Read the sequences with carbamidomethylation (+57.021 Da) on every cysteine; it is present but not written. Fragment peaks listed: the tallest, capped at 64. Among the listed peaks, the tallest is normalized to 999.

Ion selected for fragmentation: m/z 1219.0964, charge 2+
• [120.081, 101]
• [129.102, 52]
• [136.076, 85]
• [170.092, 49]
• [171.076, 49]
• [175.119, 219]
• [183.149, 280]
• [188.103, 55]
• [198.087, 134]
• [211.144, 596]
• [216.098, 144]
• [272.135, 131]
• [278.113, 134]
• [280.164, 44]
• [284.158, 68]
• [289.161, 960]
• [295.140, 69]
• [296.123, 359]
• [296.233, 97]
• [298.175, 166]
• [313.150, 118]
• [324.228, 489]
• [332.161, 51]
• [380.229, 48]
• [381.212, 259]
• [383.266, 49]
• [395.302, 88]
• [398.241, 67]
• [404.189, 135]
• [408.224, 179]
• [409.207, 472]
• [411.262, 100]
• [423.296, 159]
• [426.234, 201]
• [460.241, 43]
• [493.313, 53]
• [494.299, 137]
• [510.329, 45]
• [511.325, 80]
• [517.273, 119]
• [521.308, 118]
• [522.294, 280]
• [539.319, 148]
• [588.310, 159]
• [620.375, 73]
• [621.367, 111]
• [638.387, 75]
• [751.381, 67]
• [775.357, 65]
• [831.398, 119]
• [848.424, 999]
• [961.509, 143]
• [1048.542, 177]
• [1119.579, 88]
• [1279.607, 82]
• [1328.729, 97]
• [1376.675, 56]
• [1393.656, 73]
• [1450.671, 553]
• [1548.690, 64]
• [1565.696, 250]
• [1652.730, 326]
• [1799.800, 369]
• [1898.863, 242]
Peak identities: 120.081 immonium F; 136.076 immonium Y; 175.119 y1; 183.149 int PL-CO; 188.103 a2; 198.087 b2-H2O; 211.144 int PL; 216.098 b2; 272.135 y2-NH3; 280.164 int SPL-H2O; 289.161 y2; 295.140 b3-H2O; 296.123 b3-NH3; 298.175 int SPL; 313.150 b3; 324.228 int PLI; 332.161 int PYA; 398.241 a4; 404.189 y3; 408.224 b4-H2O; 409.207 b4-NH3; 411.262 int SPLI; 423.296 int PLIV; 426.234 b4; 511.325 a5; 517.273 y4; 521.308 b5-H2O; 522.294 b5-NH3; 539.319 b5; 588.310 y5; 620.375 b6-H2O; 638.387 b6; 831.398 y7-NH3; 848.424 y7; 961.509 y8; 1048.542 y9; 1119.579 y10; 1279.607 y11; 1393.656 y12; 1450.671 y13; 1565.696 y14; 1652.730 y15; 1799.800 y16; 1898.863 y17
Peptide: QSPLIVFSN[+0.9840]GNCASLPYALDNR (99%)
Modifications: deamidation on N9 | Formula: C106H165N29O35S | Monoisotopic mass: 2436.1744 Da | Precursor error: +1.6 ppm | Bond coverage: 19 of 21 | Source protein: Nucleolar protein 11 (LOC118272354, A0A9R0EMV1) | Location: 113-134 | Protein's organism: Spodoptera frugiperda | Order taken from the database: Q1-S2, P16-Y17

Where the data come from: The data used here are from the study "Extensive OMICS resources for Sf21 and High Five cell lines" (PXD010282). Species in the dataset: Spodoptera frugiperda and Trichoplusia ni. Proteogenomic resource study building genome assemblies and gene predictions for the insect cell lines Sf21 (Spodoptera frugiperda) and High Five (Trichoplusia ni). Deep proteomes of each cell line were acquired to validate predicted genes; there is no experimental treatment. Experimental condition: strain: Sf21; material: cells; extract: tryptic peptides, high pH reversed-phase prefractionated; method: MaxQuant Andromeda peak list, HCD FTMS. The proteins underwent trypsin digestion. Fragment peaks have been charge-reduced to 1+ wherever their charge could be determined.